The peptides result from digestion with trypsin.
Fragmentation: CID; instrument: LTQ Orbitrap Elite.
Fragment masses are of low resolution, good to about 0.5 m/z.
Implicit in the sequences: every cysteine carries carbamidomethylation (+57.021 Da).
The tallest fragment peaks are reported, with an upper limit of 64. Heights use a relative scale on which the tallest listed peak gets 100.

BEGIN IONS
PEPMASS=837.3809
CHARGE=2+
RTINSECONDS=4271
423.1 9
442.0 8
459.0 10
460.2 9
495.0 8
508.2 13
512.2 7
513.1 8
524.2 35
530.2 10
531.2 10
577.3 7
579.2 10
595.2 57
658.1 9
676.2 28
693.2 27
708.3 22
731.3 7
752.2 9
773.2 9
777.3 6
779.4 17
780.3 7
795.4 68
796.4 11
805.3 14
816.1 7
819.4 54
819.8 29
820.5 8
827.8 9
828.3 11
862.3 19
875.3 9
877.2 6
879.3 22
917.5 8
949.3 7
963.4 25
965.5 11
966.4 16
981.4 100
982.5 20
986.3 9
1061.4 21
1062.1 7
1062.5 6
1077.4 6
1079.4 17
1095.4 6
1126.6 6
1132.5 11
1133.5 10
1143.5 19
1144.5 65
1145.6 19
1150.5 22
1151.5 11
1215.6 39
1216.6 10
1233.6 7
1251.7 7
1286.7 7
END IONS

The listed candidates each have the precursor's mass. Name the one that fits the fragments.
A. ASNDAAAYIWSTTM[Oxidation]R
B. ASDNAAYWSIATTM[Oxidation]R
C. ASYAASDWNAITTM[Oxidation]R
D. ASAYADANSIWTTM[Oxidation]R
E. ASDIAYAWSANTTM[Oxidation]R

It's B: ASDNAAYWSIATTM[Oxidation]R. Looking at matched b and y ions, we get 10 for A, 17 for B, 6 for C, 7 for D and 8 for E.

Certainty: 99%
Assigned peaks: [(423.1, "y3"), (442.0, "b5-NH3"), (459.0, "b5"), (512.2, "b6-H2O"), (513.1, "b6-NH3"), (524.2, "y4"), (530.2, "b6"), (577.3, "y5-H2O"), (595.2, "y5"), (676.2, "b7-NH3"), (693.2, "b7"), (708.3, "y6"), (777.3, "y7-H2O"), (795.4, "y7"), (796.4, "y7 M+1"), (828.3, "precursor-H2O 2+"), (862.3, "b8-NH3"), (879.3, "b8"), (949.3, "b9-NH3"), (963.4, "y8-H2O"), (966.4, "b9"), (981.4, "y8"), (982.5, "y8 M+1"), (1061.4, "b10-H2O"), (1079.4, "b10"), (1126.6, "y9-H2O"), (1132.5, "b11-H2O"), (1144.5, "y9"), (1145.6, "y9 M+1"), (1150.5, "b11"), (1151.5, "b11 M+1"), (1215.6, "y10"), (1216.6, "y10 M+1"), (1233.6, "b12-H2O"), (1251.7, "b12"), (1286.7, "y11")]